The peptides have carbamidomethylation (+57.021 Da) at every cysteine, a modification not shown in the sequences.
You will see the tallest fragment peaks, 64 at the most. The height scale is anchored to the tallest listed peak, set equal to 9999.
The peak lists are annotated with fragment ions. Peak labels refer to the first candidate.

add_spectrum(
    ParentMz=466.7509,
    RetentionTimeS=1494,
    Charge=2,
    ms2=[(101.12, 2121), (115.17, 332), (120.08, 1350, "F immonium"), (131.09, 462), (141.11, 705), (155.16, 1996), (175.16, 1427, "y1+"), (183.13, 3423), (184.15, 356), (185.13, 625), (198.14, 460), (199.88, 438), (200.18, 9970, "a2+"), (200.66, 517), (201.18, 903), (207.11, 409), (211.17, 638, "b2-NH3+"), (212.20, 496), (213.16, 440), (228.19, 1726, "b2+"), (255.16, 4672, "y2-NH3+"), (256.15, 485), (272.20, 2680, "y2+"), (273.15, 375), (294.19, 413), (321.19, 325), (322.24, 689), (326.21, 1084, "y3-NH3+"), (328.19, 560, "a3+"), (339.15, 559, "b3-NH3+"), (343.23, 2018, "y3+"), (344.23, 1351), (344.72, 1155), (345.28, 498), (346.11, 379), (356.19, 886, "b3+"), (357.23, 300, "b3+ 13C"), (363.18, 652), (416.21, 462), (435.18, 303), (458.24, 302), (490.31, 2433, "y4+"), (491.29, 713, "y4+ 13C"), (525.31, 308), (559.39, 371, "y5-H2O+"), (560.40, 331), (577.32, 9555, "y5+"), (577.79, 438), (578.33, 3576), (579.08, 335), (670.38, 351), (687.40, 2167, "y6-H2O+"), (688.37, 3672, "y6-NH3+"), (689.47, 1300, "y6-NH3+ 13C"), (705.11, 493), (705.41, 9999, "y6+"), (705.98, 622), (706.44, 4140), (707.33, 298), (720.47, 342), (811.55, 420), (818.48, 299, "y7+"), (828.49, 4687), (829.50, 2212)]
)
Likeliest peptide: NLQSFAPR
Confidence: high
Also possible: none close
Modifications: none
Formula: C41H65N13O12
Monoisotopic mass: 931.4876 Da
Matched intensity: 60%
Backbone bonds with an ion: 7 of 7
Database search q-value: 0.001
Source protein: Ocp3 (OCP3, B0F9V8)
Location: 148-155
Organism: Chlamydomonas reinhardtii
Observed mass: 931.487 Da
Order not fixed by the main ion series: none

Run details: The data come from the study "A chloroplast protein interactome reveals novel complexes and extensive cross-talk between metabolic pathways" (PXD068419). Sample source (organism): Chlamydomonas reinhardtii. Experimental condition: material: cells; genotype: expressing Venus-3xFLAG-tagged chloroplast protein; treatment: anti-FLAG affinity purification; medium: TP medium, air bubbling, 150 umol photons m-2 s-1 light; extract: FLAG pull-down eluate, in-gel tryptic digest. Digestion: trypsin. Instrument: Orbitrap Fusion Lumos. Expect fragment mass errors of up to 0.5 m/z.